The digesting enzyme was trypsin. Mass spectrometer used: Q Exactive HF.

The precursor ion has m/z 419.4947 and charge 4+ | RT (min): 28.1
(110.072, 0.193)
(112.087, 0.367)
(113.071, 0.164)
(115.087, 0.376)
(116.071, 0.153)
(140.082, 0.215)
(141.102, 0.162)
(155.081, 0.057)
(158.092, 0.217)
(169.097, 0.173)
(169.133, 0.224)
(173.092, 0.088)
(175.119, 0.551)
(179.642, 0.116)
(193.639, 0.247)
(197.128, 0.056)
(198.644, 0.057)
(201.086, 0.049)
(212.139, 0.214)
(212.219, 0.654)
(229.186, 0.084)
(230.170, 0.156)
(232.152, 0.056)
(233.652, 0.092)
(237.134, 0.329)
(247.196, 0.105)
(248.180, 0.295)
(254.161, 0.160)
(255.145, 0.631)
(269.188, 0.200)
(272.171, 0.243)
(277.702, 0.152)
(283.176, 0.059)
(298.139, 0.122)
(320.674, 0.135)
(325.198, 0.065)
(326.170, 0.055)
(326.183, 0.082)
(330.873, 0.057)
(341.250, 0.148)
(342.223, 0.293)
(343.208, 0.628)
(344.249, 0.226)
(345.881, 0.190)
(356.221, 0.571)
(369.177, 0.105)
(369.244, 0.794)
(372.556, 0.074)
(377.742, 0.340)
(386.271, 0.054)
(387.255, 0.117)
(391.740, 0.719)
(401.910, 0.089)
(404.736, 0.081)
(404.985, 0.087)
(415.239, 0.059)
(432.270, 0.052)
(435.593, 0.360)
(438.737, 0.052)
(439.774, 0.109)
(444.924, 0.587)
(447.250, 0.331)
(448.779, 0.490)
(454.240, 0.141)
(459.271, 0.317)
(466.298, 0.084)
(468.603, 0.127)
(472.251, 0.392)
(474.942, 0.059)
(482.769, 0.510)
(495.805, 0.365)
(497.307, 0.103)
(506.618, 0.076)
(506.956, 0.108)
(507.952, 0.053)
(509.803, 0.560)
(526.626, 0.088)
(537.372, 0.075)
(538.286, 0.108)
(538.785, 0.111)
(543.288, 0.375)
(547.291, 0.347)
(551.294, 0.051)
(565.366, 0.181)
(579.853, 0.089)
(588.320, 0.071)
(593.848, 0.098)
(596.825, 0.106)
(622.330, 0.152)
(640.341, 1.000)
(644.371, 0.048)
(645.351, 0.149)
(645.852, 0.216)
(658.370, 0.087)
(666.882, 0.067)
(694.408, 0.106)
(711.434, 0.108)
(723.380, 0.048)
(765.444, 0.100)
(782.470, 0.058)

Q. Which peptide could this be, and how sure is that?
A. [+229.1629]-RPVEAPRPAEAPR
Reliability: 99%

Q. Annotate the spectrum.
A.
ion	m/z
y1	175.119
y2	272.171
y3	343.208
y4	472.251
y5	543.288
y6	640.341
y6++	320.674
y8++	447.250
y9++	482.769
y10++	547.291
y11++	596.825
y12++	645.351
b1	386.271
b1++	193.639
b4	711.434
b4++	356.221
b5	782.470
b5++	391.740
b7+++	345.881
b9+++	401.910
b10++	666.882
b10+++	444.924
b11+++	468.603
y1-NH3	158.092
y2-H2O	254.161
y2-NH3	255.145
y3-H2O	325.198
y3-NH3	326.183
y4-H2O	454.240
y6-H2O	622.330
y8-NH3++	438.737
y10-H2O++	538.286
b2-NH3	466.298
b2-NH3++	233.652
b3-NH3	565.366
b4-NH3	694.408
b5-NH3	765.444
b7-NH3++	509.803
b9-NH3++	593.848
b10-NH3++	658.370
precursor-NH3++++	415.239
internal-AP-CO	141.102
internal-AP	169.097
internal-PV-CO	169.133
internal-EA-CO	173.092
internal-PV	197.128
internal-EA	201.086
internal-EAP	298.139
internal-PVE	326.170
internal-PAEA	369.177
internal-PRPAE	551.294
immonium R-NH3	112.087
cleaved tag	230.170
y10-H2O++ iso1	538.785
y12++ iso1	645.852

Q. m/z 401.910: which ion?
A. Peak at m/z 401.910, assigned b9+++: the first 9 residues (RPVEAPRPA), charge 3+.